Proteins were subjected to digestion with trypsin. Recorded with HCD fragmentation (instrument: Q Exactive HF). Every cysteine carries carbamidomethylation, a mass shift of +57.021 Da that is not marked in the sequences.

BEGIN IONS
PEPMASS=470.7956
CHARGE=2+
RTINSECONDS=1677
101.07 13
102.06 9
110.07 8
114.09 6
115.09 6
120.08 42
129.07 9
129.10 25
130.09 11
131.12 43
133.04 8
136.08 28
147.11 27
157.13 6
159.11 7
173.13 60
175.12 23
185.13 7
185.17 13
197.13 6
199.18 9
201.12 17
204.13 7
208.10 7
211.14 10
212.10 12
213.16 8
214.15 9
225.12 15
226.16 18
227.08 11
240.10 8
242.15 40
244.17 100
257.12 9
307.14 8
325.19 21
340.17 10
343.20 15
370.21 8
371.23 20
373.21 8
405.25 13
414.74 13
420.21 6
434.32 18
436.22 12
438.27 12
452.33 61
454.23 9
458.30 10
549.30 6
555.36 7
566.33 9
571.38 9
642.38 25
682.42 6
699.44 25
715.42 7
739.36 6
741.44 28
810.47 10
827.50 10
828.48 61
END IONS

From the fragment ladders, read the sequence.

The neutral mass is 939.577 Da for the 2+ precursor at m/z 470.7956.

y-ion series, C-terminus onward, starting at 19.018 (water plus a proton):
y1 147.11: +128.09 = K
y2 244.17: +97.06 = P
y4 458.30: +214.13 = a gap that may be L/I + T (this step gives no order)
y6 699.44: +241.14 = a gap that may be L/I + Q (this step gives no order)
y7 827.50: +128.06 = Q
From the end of the y ladder to the whole peptide (MH+): 113.08 = L/I

b series, read from the N-terminus, starting from a proton (1.007):
b2 242.15: +241.14 = a gap that may be L/I + Q (this step gives no order)
b3 370.21: +128.06 = Q

Joining the ladders at b 370.21 and y 458.30: 113.08 = L/I

Result: LQQL<gap 214.13>PK, incomplete where a mass is shown. I and L are not distinguished.

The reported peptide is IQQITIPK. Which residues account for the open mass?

Gap 214.13 -> TI (214.132)
Calculated mass 939.575 Da; observed 939.577 Da.

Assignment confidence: almost certain, 99%
Marked peaks:
imm Q: 101.07
y1-H2O: 129.10
y1-NH3: 130.09
y1: 147.11
a2: 214.15
b2-NH3: 225.12
y2-H2O: 226.16
b2: 242.15
y2: 244.17
QIT-H2O internal: 325.19
QIT internal: 343.20
b3: 370.21
y7-H2O++: 405.25
y4: 458.30
b5-H2O: 566.33
y6-NH3: 682.42
y6: 699.44
y7-NH3: 810.47
y7: 827.50